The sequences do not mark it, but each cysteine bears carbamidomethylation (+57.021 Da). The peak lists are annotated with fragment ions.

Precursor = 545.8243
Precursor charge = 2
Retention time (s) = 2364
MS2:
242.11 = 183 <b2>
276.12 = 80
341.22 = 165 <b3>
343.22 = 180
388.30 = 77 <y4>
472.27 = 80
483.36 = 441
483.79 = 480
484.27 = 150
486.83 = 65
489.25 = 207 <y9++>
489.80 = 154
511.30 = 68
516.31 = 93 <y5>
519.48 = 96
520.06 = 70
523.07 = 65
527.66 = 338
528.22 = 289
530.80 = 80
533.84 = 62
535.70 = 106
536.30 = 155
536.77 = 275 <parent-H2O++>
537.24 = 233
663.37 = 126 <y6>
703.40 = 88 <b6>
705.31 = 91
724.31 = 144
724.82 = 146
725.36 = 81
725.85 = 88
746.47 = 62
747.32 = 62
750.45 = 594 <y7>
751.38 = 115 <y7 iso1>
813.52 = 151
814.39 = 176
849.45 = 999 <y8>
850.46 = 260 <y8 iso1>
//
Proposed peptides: {"LKVSFQGVGR": "secure"}
Modifications: none | Formula: C49H83N15O13 | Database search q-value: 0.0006 | Residues whose order the peaks leave open: G7-R10

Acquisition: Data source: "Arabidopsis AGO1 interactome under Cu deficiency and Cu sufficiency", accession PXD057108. The analysed material came from Arabidopsis thaliana. Conditions of this sample: strain: Col-0; material: seedlings; time: 12 days growth; extract: Strep-Tactin affinity purification of TST-AGO1 complexes. The sample was digested using trypsin. The instrument in this experiment was Orbitrap Fusion; ions were fragmented by CID. Expect fragment mass errors of up to 0.5 m/z.